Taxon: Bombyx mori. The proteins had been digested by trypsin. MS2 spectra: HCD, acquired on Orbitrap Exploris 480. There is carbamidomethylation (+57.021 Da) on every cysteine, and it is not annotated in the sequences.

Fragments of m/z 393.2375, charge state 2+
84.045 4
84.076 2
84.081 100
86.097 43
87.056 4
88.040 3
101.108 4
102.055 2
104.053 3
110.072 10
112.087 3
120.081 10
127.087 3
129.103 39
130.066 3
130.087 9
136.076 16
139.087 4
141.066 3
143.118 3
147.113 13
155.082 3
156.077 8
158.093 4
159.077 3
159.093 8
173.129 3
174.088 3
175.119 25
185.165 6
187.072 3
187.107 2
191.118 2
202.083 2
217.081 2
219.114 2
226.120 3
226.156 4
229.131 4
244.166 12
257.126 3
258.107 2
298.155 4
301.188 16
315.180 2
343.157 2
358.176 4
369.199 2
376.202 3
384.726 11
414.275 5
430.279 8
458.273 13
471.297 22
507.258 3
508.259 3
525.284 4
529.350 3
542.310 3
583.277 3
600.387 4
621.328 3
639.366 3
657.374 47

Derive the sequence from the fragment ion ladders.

The precursor appears at m/z 393.2375 with charge 2+; its neutral mass is 784.460 Da.

y series | from C-terminus | start H2O + H+ (19.018):
y1 147.113: +128.095 = K
y2 244.166: +97.053 = P
y3 301.188: +57.022 = G
y4 414.275: +113.087 = L/I
y5 471.297: +57.022 = G
y6 657.374: +186.077 = W
The gap from the last y ion to the whole peptide (MH+) is 128.09, which corresponds to K

b ions in order from the N-terminus, measured from a proton (1.007):
b2 315.180: +314.173 = a gap consistent with K + W
b ion 542.310: +227.130 = a gap consistent with A + R, or L/I + N, or Q + V
b ion 639.366: +97.056 = P
What remains between the final b ion and the whole peptide (MH+, less water)? 128.09 = K

The peptide KWGLGPK is the match, with a theoretical mass of 784.460 Da. These steps cannot tell L from I.

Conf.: almost certain
Assigned peaks:
147.113  y1
244.166  y2
301.188  y3
414.275  y4
471.297  y5
657.374  y6
315.180  b2
542.310  b5
639.366  b6
129.103  y1-H2O
130.087  y1-NH3
226.156  y2-H2O
298.155  b2-NH3
525.284  b5-NH3
101.108  a1
384.726  prec-NH3^2+
84.081  K-NH3 immonium
86.097  L/I immonium
159.093  W immonium